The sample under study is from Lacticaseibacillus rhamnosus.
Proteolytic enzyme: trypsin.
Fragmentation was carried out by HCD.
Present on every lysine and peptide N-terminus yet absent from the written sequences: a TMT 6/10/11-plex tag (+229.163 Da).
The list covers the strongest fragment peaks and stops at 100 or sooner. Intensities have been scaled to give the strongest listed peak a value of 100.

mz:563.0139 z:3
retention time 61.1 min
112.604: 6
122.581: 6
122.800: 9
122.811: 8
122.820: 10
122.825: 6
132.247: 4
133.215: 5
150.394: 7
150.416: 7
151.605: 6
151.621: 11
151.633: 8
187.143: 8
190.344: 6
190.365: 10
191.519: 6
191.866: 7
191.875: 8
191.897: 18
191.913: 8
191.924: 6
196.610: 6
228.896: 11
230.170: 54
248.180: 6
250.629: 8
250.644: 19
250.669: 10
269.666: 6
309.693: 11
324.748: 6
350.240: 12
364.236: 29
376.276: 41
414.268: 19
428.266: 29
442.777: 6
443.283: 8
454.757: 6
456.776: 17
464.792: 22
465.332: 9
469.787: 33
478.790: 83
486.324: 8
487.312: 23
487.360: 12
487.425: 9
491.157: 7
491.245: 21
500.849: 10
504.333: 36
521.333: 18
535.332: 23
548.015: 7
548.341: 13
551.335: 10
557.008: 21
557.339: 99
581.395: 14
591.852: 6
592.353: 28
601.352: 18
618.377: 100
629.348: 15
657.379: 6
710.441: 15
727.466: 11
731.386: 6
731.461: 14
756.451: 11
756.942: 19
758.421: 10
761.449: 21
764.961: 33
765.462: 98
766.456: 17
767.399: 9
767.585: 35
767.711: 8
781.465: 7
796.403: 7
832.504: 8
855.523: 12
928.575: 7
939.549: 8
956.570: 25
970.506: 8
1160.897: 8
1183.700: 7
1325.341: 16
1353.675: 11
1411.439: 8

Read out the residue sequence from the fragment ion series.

The precursor ion (m/z 563.0139, charge 3+) has a neutral mass of 1686.020 Da.

y series, C-terminal residue first, counted from water plus a proton (19.018):
y1 376.276: +357.258 = K(+229.16)
y2 504.333: +128.057 = Q
y3 618.377: +114.044 = N
y4 731.461: +113.084 = L/I
y5 832.504: +101.043 = T
Last y -> MH+ (whole peptide): 854.52 = unidentified residues

b ions read from the N-terminal end; the starting point is a proton (1.007):
b(n) 727.466: +726.459 = unidentified residues
b(n) 855.523: +128.057 = Q
b(n) 956.570: +101.047 = T
b(n) 1183.700: +227.130 = a gap (could be A + R, or L/I + N, or Q + V, in either order)
From the last b ion to the whole peptide (MH+ - H2O): 485.32 = a gap (could be K(+229.16) + Q, in either order)

Partial sequence: [726.459 Da]QTLNQK. Read L as L or I.

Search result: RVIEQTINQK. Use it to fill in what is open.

726.459 Da is [TMT6plex]-RVIE, whose residues add up to 726.459.
The whole peptide comes to 1686.019 Da, against 1686.020 measured.

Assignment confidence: 99%
What each peak is:
- 230.17: intact tag
- 309.69: y3(2+)
- 364.24: b4(2+)
- 376.28: y1
- 428.27: b5(2+)
- 469.79: b6-H2O(2+)
- 478.79: b6(2+)
- 486.32: y2-H2O
- 487.31: y2-NH3
- 504.33: y2
- 535.33: b7(2+)
- 557.01: prec-H2O(3+)
- 557.34: prec-NH3(3+)
- 581.40: b3-NH3
- 592.35: b8(2+)
- 601.35: y3-NH3
- 618.38: y3
- 710.44: b4-NH3
- 727.47: b4
- 731.46: y4
- 832.50: y5
- 855.52: b5
- 928.58: a6
- 939.55: b6-NH3
- 956.57: b6
- 1183.70: b8